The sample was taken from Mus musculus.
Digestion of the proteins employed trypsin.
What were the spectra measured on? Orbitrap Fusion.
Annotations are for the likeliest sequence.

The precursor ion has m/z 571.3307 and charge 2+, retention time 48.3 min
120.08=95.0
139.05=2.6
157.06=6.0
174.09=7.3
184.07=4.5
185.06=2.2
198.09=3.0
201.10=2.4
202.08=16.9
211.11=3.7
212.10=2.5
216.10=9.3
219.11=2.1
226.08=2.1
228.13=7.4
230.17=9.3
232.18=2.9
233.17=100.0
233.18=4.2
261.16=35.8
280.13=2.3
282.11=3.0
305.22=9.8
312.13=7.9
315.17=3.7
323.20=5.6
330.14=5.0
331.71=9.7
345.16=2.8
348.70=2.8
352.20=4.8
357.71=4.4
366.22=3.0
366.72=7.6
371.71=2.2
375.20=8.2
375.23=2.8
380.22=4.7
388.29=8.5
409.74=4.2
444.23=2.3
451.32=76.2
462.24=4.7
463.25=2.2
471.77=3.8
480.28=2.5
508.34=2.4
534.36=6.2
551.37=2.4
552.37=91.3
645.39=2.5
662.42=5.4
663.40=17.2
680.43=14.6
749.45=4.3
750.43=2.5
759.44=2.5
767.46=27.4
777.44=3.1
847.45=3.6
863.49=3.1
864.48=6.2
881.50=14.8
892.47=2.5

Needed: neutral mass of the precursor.
Computed: 1140.647 Da. Method: (m/z − 1.00728) × 2.

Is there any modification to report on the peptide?
Yes, as follows: a TMTpro tag on K7.

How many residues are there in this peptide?
A total of 7 residues.

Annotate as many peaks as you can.
y1 451.32; y2 552.37; y3 680.43; y4 767.46; y5 881.50; b2 261.16; b3 375.20; b4 462.24; y2-H2O 534.36; y3-H2O 662.42; y3-NH3 663.40; y4-H2O 749.45; y4-NH3 750.43; y4-H2O++ 375.23; y5-H2O 863.49; y5-NH3 864.48; b4-H2O 444.23; a2 233.17; int(NS-CO) 174.09; int(NS-H2O) 184.07; int(SQ-H2O) 198.09; int(NS) 202.08; int(SQ) 216.10; int(LN) 228.13; int(NSQ-H2O) 312.13; int(LNS) 315.17; int(NSQ) 330.14; immonium F 120.08; intact tag 305.22

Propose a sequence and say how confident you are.
FLNSQTK[TMTpro]
How sure: very strong, 98%